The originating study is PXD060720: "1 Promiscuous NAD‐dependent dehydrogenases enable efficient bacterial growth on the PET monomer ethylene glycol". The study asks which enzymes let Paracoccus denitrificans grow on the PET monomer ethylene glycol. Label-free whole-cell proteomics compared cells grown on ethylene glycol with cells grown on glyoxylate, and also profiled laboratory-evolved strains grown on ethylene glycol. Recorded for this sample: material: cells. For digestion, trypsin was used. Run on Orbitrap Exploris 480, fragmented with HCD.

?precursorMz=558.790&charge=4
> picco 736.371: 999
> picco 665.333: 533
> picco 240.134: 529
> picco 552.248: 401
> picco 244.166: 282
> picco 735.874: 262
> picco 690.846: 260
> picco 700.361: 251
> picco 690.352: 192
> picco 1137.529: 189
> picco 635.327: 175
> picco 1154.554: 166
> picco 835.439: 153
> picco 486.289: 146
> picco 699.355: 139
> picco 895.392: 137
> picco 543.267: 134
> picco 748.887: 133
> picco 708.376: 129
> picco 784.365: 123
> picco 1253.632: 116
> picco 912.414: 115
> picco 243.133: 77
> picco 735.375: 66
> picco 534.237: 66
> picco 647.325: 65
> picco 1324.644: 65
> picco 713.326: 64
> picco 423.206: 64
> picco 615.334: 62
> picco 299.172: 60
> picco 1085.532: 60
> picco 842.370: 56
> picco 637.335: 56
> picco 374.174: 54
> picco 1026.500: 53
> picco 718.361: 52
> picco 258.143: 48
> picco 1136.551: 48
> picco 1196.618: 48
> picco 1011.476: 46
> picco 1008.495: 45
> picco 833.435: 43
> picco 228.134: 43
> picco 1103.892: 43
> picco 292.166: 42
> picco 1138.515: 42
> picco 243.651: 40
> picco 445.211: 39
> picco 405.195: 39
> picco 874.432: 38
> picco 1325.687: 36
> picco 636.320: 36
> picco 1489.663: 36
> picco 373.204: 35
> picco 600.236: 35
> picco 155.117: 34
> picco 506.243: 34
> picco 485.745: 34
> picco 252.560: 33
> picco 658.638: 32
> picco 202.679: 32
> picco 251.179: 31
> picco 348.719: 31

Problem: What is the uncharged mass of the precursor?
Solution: 2231.131 Da, the result of (m/z minus 1.00728) times 4.

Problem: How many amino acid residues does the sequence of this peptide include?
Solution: 19 amino acid residues.

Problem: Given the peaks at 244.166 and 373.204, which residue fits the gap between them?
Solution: The spacing of 129.038 matches glutamate (E), whose residue mass is 129.043.

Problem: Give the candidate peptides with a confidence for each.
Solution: KYMELAVQALHDAFELEKP - 99%

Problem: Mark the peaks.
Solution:
228.134	internal VQ
240.134	internal EK-H2O
243.133	internal EL
243.651	y4++
244.166	y2
258.143	internal EK
292.166	b2
299.172	internal AVQ
373.204	y3
374.174	internal MEL
405.195	b3-H2O
423.206	b3
445.211	internal MELA
486.289	y4
534.237	b4-H2O
543.267	y9++
552.248	b4
615.334	y5
635.327	y11++
637.335	a5
647.325	b5-H2O
665.333	b5
690.352	y12-H2O++
690.846	y12-NH3++
699.355	y12++
700.361	b12++
708.376	a6
718.361	b6-H2O
735.874	b13++
736.371	b6
748.887	y13++
833.435	y7
835.439	b7
1085.532	y9